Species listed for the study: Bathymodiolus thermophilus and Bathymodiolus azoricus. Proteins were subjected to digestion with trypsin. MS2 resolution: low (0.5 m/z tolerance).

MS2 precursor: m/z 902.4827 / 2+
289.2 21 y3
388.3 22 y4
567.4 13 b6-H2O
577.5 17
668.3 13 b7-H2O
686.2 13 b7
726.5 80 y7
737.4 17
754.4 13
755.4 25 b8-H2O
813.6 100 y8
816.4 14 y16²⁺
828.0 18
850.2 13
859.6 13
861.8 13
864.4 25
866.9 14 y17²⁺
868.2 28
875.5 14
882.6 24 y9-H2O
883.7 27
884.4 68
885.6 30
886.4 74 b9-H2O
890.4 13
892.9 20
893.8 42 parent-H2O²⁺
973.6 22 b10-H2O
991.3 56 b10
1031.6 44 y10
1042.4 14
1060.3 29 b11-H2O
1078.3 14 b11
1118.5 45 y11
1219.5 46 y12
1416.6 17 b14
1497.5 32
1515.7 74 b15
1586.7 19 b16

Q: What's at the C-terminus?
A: K = lysine.

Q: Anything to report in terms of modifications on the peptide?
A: Negative.

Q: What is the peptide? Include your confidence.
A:
- ATIEGLTSMSSPQLVAAK (confidence 99%)

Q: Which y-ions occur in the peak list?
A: y3, y4, y7, y8, y10, y11, y12, y16 and y17.

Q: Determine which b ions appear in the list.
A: b7, b10, b11, b14, b15 and b16.